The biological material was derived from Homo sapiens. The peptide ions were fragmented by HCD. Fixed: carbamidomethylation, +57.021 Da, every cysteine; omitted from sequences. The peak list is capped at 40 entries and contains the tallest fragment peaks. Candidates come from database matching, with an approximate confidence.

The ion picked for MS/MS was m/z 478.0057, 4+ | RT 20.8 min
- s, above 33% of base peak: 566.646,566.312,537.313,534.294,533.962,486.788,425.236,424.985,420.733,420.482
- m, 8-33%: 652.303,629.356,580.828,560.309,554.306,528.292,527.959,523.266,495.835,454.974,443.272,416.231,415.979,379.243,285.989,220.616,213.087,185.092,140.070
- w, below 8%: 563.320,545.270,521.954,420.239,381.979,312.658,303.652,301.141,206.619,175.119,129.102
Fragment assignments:
175.119  y1 +R
379.243  y6++
443.272  y7++ +Q
486.788  y8++ +S
537.313  y9++ +T
580.828  y10++ +S
629.356  y11++ +P
533.962  y14+++ +GRE
566.312  y15+++ +P
424.985  y15++++
213.087  b2 +[Gln->pyro-Glu]-QT
523.266  b5 +PGR
652.303  b6 +E
185.092  a2
425.236  y15++++ isotope
534.294  y14+++ isotope
566.646  y15+++ isotope
Match: [Gln->pyro-Glu]-QTPGREPSTSQVQKRAR 0.99
Chemical formula: C78H133N29O27 | Bond coverage: 10 of 16 | Precursor neutral mass: 1907.994 Da